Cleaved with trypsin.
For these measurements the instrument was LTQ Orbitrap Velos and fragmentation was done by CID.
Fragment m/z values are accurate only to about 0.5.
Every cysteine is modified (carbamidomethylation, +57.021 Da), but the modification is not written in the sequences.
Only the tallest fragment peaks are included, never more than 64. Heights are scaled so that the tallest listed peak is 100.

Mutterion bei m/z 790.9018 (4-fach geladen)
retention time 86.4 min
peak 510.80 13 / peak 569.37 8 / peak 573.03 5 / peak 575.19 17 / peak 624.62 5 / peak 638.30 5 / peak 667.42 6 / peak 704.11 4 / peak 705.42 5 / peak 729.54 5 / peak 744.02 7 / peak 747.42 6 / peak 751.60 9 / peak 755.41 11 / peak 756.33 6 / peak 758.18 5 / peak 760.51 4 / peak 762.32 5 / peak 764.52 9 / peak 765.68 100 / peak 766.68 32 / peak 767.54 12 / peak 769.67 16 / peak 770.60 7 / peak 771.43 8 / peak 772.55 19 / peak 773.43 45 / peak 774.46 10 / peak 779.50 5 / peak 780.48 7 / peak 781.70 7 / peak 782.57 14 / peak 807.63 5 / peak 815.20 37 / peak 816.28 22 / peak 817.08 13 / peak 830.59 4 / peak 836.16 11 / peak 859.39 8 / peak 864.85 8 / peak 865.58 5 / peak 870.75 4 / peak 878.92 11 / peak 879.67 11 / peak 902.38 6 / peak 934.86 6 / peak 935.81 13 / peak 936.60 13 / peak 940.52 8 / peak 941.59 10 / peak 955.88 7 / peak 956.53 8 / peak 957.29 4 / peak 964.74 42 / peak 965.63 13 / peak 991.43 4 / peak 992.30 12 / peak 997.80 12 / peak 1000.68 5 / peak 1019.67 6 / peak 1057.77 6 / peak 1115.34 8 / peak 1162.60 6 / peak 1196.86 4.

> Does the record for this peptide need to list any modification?
No.

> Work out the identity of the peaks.
  765.68 y13^2
  815.20 y14^2
  878.92 y15^2
  964.74 y17^2
  1057.77 y19^2
  1115.34 y20^2
  1196.86 y21^2
  997.80 y27^3
  569.37 b6
  1162.60 b11
  638.30 b7-18
  864.85 b17^2 or y23^3

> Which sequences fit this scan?
GLGLDLSIYDDAGNQVPLTEKEEELINKS
How sure: high, 99%

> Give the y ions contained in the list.
y13, y14, y15, y17, y19, y20, y21 and y27.